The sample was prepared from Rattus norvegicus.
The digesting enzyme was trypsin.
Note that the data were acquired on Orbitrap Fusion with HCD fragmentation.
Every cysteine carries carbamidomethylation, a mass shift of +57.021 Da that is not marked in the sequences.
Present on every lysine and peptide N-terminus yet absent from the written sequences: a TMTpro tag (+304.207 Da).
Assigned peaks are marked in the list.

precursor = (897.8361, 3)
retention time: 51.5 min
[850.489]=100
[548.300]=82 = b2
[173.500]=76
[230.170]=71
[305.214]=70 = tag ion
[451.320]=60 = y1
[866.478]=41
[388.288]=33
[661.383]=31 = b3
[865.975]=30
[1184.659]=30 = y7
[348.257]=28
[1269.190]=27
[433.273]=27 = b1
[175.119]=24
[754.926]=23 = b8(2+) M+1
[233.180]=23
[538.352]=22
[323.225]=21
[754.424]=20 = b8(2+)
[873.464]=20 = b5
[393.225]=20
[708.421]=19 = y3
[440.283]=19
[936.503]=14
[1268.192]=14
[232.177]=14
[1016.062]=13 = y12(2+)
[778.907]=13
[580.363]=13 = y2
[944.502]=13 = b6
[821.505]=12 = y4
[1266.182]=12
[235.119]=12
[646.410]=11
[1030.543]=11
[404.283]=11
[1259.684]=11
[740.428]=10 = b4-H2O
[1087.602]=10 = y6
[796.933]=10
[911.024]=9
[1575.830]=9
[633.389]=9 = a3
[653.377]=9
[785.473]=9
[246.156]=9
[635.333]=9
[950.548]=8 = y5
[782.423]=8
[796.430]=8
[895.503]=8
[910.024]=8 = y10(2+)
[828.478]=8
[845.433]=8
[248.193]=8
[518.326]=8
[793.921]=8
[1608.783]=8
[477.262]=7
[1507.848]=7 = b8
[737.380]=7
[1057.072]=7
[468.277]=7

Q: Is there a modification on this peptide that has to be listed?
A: The answer is no.

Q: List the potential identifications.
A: QDLPDAMKPHEIQEK (confident)

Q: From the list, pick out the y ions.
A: y1, y2, y3, y4, y5, y6, y7, y10 and y12.

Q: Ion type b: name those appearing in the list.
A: b1, b2, b3, b5, b6 and b8.

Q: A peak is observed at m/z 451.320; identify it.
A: That peak, m/z 451.320, is y1: the last residue (K), charge 1+.

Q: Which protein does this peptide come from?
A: ADP-ribosylation factor 6 (Arf6, P62332), residues 124 to 138.